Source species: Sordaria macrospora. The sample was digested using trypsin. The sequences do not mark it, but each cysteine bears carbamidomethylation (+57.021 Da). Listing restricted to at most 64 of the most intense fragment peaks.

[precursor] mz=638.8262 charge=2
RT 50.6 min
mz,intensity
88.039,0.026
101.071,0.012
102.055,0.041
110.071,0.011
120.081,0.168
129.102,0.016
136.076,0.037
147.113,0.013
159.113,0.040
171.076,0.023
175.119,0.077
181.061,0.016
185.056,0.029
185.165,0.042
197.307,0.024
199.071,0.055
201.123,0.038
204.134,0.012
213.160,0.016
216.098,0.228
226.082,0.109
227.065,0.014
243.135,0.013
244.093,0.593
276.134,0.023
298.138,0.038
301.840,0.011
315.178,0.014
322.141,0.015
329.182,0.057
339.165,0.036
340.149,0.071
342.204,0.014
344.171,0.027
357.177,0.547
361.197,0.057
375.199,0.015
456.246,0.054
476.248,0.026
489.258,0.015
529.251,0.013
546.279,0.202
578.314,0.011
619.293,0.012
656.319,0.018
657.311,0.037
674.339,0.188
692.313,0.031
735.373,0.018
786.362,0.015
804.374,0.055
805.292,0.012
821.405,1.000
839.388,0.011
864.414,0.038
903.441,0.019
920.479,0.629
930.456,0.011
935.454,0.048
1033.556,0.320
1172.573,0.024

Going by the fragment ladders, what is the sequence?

At charge 2+, a precursor m/z of 638.8262 gives a neutral mass of 1275.638 Da.

The y ions, taken from the C-terminus, build up from water plus a proton (19.018):
y1 175.119: +156.101 = R
y2 361.197: +186.078 = W
y3 489.258: +128.061 = Q
y4 546.279: +57.021 = G
y5 674.339: +128.060 = Q
y6 821.405: +147.066 = F
y7 920.479: +99.074 = V
y8 1033.556: +113.077 = L/I
Delta (MH+ - last y): 243.09 = a gap (could be D + Q, or E + N, or G + W, in either order)

b ladder from the N-terminus, baseline proton = 1.007:
b2 244.093: +243.086 = a gap (could be D + Q, or E + N, or G + W, in either order)
b3 357.177: +113.084 = L/I
b4 456.246: +99.069 = V

Combined: [243.086]LVFQGQWR. These steps give only the mass of each gap. L is written for L/I.

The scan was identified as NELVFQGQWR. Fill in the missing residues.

243.086 Da is NE, whose residues add up to 243.086.
Total: 1275.636 Da calculated, 1275.638 Da from the precursor.

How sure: 0.99
Fragment ions:
  101.071 immonium Q
  102.055 immonium E
  120.081 immonium F
  175.119 y(1)
  185.165 internal-LV-28
  213.160 internal-LV
  216.098 a(2)
  226.082 b(2)-18
  227.065 b(2)-17
  243.135 internal-EL
  244.093 b(2)
  276.134 internal-FQ
  329.182 a(3)
  339.165 b(3)-18
  340.149 b(3)-17
  342.204 internal-ELV
  344.171 y(2)-17
  357.177 b(3)
  361.197 y(2)
  456.246 b(4)
  489.258 y(3)
  529.251 y(4)-17
  546.279 y(4)
  657.311 y(5)-17
  674.339 y(5)
  804.374 y(6)-17
  821.405 y(6)
  903.441 y(7)-17
  920.479 y(7)
  1033.556 y(8)